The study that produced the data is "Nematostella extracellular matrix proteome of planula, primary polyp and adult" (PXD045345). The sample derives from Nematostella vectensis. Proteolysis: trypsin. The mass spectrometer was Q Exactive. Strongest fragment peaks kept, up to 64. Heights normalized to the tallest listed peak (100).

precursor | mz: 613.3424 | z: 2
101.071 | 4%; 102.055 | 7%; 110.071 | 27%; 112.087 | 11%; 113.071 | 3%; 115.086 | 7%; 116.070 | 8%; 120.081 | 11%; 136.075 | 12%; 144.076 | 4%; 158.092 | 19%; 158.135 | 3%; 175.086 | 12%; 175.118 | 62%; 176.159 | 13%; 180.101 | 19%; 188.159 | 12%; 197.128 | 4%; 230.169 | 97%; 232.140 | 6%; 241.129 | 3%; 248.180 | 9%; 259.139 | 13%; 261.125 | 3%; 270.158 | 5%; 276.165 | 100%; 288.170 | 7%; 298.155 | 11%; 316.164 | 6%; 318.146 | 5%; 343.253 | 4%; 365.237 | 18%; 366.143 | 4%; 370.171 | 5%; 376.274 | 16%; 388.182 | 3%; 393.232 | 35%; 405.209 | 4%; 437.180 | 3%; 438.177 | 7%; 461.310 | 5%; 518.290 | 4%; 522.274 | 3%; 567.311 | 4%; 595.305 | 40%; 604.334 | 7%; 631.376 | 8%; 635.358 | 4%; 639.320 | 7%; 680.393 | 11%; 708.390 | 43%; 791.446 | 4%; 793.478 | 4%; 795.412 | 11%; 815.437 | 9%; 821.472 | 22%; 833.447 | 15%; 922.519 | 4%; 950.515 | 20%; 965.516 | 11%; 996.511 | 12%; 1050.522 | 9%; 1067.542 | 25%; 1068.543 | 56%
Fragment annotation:
mz,ion
276.165,y2+
230.169,tag ion
175.118,y1+
708.390,b3+
595.305,b2+
393.232,b1+
821.472,b4+
950.515,b5+
158.092,y1-NH3+
365.237,a1+
833.447,y6+
259.139,y2-NH3+
136.075,Y immonium
112.087,R-NH3 immonium
680.393,a3+
815.437,y6-H2O+
631.376,y5+
102.055,E immonium
288.170,int W(+15.99)L-CO
604.334,p-H2O++
316.164,int W(+15.99)L
518.290,y4+
922.519,a5+
793.478,a4+
567.311,a2+
405.209,y3+
388.182,y3-NH3+
Candidate peptides:
#1 (+229.16)-YW(+15.99)LIETR: 90%
Mods: a TMT 6/10/11-plex tag on the N-terminus and oxidation on W2
Calculated monoisotopic mass: 1224.6706 Da
Precursor mass error: -0.3 ppm
Explained intensity: 62%
Bonds covered: 6 of 6
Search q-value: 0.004